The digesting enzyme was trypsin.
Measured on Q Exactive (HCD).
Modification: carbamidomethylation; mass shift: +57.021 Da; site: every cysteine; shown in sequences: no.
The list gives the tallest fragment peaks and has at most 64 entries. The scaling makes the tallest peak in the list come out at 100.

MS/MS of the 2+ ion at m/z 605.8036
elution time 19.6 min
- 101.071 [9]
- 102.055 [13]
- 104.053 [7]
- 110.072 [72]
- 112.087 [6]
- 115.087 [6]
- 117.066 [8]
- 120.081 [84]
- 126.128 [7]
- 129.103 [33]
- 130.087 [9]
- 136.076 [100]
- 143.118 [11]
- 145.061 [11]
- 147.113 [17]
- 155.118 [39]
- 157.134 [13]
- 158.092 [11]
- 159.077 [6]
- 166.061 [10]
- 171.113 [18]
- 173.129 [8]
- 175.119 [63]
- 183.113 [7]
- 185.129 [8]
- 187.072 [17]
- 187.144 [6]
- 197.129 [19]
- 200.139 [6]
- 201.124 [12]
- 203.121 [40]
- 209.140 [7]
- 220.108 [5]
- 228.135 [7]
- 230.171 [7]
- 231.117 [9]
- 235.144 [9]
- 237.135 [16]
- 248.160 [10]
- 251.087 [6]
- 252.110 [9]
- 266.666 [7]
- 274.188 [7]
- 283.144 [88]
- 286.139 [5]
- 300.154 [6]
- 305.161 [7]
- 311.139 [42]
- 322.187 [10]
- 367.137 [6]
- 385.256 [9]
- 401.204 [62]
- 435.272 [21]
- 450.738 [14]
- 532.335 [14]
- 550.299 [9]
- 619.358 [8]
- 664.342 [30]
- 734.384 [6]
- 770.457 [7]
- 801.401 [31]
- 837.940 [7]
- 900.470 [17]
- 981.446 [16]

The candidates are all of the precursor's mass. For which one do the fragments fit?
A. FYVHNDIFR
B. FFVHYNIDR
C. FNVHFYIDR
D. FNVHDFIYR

Option A: FYVHNDIFR. b and y ions matched to peaks: 10 for A, 1 for B, 1 for C and 1 for D.

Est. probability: 99%
Ion assignments: 110.072: immonium H | 112.087: immonium R-NH3 | 120.081: immonium F | 136.076: immonium Y | 158.092: y1-NH3 | 175.119: y1 | 209.140: int VH-CO | 237.135: int VH | 252.110: int HN | 283.144: a2 | 305.161: y2-NH3 | 311.139: b2 | 322.187: y2 | 367.137: int HND | 401.204: y6^2 | 435.272: y3 | 450.738: y7^2 | 550.299: y4 | 664.342: y5 | 801.401: y6 | 900.470: y7